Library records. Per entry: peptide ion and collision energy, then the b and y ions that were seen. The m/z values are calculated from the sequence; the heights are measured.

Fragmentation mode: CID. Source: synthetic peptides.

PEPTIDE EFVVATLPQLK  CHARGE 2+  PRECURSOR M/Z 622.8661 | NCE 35
260.20 10 y2
277.12 100 b2
376.19 200 b3
435.28 10 y8 2+
475.26 170 b4
484.81 30 y9 2+
485.31 999 y4
546.29 190 b5
558.34 10 y10 2+
598.39 350 y5
647.34 90 b6
699.44 559 y6
760.42 310 b7
770.48 699 y7
869.55 470 y8
968.61 130 y9
1098.62 50 b10

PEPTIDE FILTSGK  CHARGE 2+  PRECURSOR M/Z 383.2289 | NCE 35
261.16 360 b2
291.17 10 y3
374.24 90 b3
392.21 80 y4
505.30 999 y5
618.38 30 y6

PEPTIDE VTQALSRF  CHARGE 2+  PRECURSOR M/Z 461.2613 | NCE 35
166.09 473 y1
201.12 263 b2
261.66 26 y4 2+
297.17 26 y5 2+
322.19 368 y2
329.18 158 b3
361.20 999 y6 2+
378.72 894 b7 2+
400.22 473 b4
409.22 894 y3
411.73 237 y7 2+
513.30 394 b5
522.30 657 y4
593.34 868 y5
600.34 131 b6
721.40 736 y6
756.44 815 b7
822.45 53 y7

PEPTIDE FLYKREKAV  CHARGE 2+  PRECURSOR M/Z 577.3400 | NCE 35
189.12 10 y2
261.16 140 b2
317.22 50 y3
365.73 10 y6 2+
419.23 20 b6 2+
424.22 40 b3
446.26 30 y4
447.26 649 y7 2+
483.28 999 b7 2+
503.81 240 y8 2+
518.80 599 b8 2+
602.36 160 y5
708.42 50 b5
730.46 220 y6
837.46 100 b6
893.52 460 y7
965.56 50 b7

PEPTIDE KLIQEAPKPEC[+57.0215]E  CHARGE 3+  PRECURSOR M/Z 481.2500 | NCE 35
148.06 80 y1
242.19 20 b2
306.69 90 b5 2+
308.09 60 y2
342.21 340 b6 2+
355.27 20 b3
380.17 190 y6 2+
390.73 20 b7 2+
415.69 20 y7 2+
437.13 20 y3
454.78 40 b8 2+
534.19 30 y4
567.83 340 b10 2+
612.37 320 b5
647.84 999 b11 2+
657.32 20 y11 2+
683.41 190 b6
759.33 410 y6

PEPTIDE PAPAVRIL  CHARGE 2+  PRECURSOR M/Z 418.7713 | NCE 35
169.10 160 b2
334.73 999 y6 2+
337.19 10 b4
353.22 30 b7 2+
370.24 30 y7 2+
401.29 30 y3
500.36 20 y4
571.39 20 y5
668.45 509 y6
739.48 10 y7

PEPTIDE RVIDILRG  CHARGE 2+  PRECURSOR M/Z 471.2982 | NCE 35
232.14 10 y2
256.18 10 b2
345.22 20 y3
369.26 50 b3
433.78 250 b7 2+
458.31 999 y4
484.29 889 b4
573.34 50 y5
597.37 170 b5
686.42 100 y6
710.46 130 b6
785.49 100 y7

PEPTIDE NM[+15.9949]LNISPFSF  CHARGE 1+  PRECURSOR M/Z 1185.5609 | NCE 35
375.17 90 b3
400.19 20 y3
489.21 240 b4
497.24 500 y4
584.27 759 y5
602.30 759 b5
689.33 999 b6
697.36 90 y6
786.38 40 b7
811.40 200 y7
924.48 270 y8
933.45 360 b8
1020.48 619 b9
1071.52 60 y9

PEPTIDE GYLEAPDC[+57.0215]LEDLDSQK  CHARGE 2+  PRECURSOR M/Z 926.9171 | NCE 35
334.18 40 b3
362.20 30 y3
463.22 50 b4
477.23 60 y4
534.26 130 b5
590.31 40 y5
660.29 110 y11 2+
695.81 160 y12 2+
705.34 90 y6
746.34 30 b7
760.33 80 y13 2+
816.87 180 y14 2+
834.38 70 y7
898.41 10 y15 2+
906.37 10 b8
947.47 30 y8
1019.45 40 b9
1107.50 50 y9
1148.49 40 b10
1222.53 20 y10
1263.52 30 b11
1319.58 999 y11
1376.60 50 b12
1390.62 300 y12
1491.63 40 b13
1519.66 50 y13
1706.72 20 b15

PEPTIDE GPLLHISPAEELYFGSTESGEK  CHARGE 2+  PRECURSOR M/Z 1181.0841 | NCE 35
420.21 90 y4
518.31 210 b5
549.25 40 y5
572.80 10 b11 2+
631.39 559 b6
650.30 60 y6
673.81 20 y12 2+
718.42 320 b7
737.33 60 y7
738.33 30 y13 2+
794.35 310 y8
812.92 10 b15 2+
815.48 20 b8
822.38 20 y15 2+
865.89 20 y16 2+
886.51 50 b9
922.43 20 y17 2+
941.42 320 y9
990.96 519 y18 2+
1015.00 20 b19 2+
1015.56 130 b10
1043.51 30 b20 2+
1047.50 370 y19 2+
1104.05 40 y20 2+
1104.48 360 y10
1108.03 80 b21 2+
1144.60 120 b11
1152.57 50 y21 2+
1217.57 150 y11
1257.68 230 b12
1346.61 130 y12
1420.75 250 b13
1475.65 50 y13
1546.69 60 y14
1567.82 210 b14
1624.84 40 b15
1643.74 779 y15
1711.87 30 b16
1730.78 999 y16
1812.92 20 b17
1843.86 280 y17
1941.96 40 b18
1980.92 80 y18

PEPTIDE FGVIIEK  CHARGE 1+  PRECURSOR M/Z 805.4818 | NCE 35
276.16 130 y2
304.17 410 b3
389.24 999 y3
417.25 669 b4
502.32 669 y4
530.33 310 b5
601.39 80 y5
658.41 50 y6
659.38 310 b6

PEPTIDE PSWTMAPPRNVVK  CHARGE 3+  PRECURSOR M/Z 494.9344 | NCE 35
147.11 20 y1
185.09 80 b2
246.18 20 y2
371.17 30 b3
405.25 180 y7 2+
440.77 150 y8 2+
459.29 20 y4
472.22 50 b4
506.29 100 y9 2+
556.82 290 y10 2+
569.78 50 b10 2+
603.26 50 b5
619.31 190 b11 2+
649.86 679 y11 2+
668.85 120 b12 2+
674.30 40 b6
693.37 999 y12 2+
712.45 20 y6
809.50 90 y7
880.54 20 y8
1011.58 10 y9